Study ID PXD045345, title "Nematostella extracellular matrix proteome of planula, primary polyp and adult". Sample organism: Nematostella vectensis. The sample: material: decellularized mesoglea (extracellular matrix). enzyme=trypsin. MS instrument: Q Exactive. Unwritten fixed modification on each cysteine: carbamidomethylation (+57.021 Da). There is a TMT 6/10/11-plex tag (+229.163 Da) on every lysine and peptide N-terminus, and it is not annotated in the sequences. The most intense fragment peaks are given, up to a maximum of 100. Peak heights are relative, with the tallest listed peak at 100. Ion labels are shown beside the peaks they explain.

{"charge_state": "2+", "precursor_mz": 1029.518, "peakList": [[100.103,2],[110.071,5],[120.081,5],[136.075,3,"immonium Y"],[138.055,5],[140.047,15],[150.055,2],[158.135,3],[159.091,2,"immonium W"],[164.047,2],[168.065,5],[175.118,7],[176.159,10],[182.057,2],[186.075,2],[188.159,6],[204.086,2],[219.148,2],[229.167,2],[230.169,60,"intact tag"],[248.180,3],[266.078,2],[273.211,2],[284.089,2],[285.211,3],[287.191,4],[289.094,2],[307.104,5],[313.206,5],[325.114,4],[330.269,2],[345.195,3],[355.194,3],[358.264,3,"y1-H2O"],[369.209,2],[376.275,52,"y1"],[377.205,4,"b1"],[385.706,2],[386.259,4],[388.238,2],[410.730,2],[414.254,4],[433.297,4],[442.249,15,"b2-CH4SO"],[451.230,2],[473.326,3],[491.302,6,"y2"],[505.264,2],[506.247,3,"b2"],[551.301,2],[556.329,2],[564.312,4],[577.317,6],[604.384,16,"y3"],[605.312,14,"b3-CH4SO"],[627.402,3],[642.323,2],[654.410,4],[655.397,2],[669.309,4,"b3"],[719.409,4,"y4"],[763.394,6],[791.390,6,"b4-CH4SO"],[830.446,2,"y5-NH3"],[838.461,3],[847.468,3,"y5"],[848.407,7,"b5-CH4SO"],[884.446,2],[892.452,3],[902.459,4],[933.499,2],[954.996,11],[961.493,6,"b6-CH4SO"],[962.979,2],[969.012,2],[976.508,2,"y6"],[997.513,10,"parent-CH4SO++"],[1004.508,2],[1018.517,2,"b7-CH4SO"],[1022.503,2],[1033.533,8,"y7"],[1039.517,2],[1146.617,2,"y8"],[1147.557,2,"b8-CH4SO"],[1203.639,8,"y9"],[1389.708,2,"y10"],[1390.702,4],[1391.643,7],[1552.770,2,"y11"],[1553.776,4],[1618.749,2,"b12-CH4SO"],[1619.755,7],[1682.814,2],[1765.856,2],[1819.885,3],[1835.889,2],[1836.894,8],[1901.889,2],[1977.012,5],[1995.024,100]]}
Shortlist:
1) M(ox)EYWGLGEQDLDK | 0.99
Modified residues: oxidation on M1; Calculated monoisotopic mass: 2057.0181 Da; Share of listed intensity explained: 41%; Cleavages seen: 12 of 12; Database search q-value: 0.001; Order taken from the database: none